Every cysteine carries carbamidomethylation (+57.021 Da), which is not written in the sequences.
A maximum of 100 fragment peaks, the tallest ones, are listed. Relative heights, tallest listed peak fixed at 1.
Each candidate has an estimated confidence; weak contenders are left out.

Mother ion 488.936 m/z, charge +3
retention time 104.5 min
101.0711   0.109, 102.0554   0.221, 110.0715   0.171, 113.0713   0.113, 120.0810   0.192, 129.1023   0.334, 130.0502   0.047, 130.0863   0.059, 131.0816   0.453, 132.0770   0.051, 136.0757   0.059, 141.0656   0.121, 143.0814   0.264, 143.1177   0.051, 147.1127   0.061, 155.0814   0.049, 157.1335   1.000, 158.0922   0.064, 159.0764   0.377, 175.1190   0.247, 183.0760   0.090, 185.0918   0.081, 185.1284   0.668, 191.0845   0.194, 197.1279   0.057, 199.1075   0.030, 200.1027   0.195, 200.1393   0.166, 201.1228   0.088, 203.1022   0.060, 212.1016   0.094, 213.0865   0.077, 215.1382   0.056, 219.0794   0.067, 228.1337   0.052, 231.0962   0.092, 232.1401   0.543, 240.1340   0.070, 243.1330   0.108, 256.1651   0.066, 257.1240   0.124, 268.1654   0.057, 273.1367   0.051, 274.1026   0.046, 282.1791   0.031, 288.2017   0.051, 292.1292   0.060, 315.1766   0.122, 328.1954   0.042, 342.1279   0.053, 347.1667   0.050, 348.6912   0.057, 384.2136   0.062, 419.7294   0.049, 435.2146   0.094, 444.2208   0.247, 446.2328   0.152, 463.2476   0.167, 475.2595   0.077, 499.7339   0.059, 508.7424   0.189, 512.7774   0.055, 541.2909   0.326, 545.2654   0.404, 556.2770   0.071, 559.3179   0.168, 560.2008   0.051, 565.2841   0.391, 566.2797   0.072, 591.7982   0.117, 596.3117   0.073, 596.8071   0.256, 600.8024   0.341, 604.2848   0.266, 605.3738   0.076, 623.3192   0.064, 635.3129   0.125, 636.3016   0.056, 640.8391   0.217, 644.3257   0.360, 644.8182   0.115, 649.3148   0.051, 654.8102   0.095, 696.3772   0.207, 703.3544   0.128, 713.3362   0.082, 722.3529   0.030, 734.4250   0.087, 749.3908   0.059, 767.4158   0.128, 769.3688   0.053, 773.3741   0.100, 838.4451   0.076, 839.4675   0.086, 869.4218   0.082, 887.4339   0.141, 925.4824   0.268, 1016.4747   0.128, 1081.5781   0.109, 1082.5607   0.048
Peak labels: 175.1190 -> y1 | 232.1401 -> y2 | 347.1667 -> y3 | 446.2328 -> y4 | 559.3179 -> y5 | 696.3772 -> y6 | 348.6912 -> y6++ | 767.4158 -> y7 | 384.2136 -> y7++ | 838.4451 -> y8 | 419.7294 -> y8++ | 925.4824 -> y9 | 463.2476 -> y9++ | 512.7774 -> y10++ | 1081.5781 -> y11 | 541.2909 -> y11++ | 640.8391 -> y13++ | 185.1284 -> b2 | 256.1651 -> b3 | 158.0922 -> y1-NH3 | 596.3117 -> y12-H2O++ | 596.8071 -> y12-NH3++ | 157.1335 -> a2 | 257.1240 -> AQG internal | 101.0711 -> imm. Q | 110.0715 -> imm. H
Top candidate: ALAQGVSAAHIVDGR (0.99)
Modified residues: none
Chemical formula: C62H105N21O20
Bond coverage: 13 of 14
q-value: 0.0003
Residues the ladder does not order: A1-L2

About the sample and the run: Recorded for this sample: organism: Synechococcus; treatment: cyanophage infection. Proteins were proteolysed with trypsin. The peptide ions were fragmented by HCD; the mass spectrometer was Q Exactive.